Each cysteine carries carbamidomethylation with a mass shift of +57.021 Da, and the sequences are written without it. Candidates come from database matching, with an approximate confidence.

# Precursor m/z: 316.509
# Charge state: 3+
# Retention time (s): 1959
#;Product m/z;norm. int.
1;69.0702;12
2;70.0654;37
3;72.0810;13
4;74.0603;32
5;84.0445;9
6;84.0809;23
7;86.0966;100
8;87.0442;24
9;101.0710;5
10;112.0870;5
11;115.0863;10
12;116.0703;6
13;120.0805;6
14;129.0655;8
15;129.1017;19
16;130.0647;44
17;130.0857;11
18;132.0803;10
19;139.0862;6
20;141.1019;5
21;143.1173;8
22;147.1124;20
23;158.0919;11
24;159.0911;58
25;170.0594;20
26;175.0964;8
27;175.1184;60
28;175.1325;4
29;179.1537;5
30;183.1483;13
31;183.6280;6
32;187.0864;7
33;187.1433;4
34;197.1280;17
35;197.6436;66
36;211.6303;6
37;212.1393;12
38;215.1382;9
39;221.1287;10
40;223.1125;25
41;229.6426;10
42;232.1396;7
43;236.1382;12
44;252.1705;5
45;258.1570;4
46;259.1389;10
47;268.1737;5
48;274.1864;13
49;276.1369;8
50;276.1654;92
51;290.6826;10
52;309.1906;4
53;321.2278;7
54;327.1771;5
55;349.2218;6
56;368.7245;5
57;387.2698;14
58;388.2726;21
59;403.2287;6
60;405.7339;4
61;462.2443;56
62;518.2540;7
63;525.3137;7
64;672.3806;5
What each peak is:
ion	m/z
y1 +R	175.12
y2 +T	276.17
y3 +W	462.24
y5 +PI	672.38
b2 +M[Oxidation]K	276.14
y1-NH3	158.09
y2-H2O	258.16
y2-NH3	259.14
y3-NH3(2+)	223.11
b2-CH4SO	212.14
b3-CH4SO	309.19
int(KPIW)	525.31
immonium P	70.07
immonium T	74.06
immonium K-NH3	84.08
immonium L/I	86.10
immonium R-NH3	112.09
immonium W	159.09
Best candidate: M[Oxidation]KPIWTR
Estimated probability: 98%
Backbone bonds with an ion: 4 of 6
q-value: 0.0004
Protein match: HSP90A (MEDL_57432, A0A8S3UNI6)
Taxon: Mytilus edulis
Observed mass: 946.505 Da

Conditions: Sample organism: Mytilus edulis. The sample: material: digestive gland mitochondria; extract: phosphoprotein enrichment; treatment: normoxic control. enzyme=trypsin. Acquired on Q Exactive.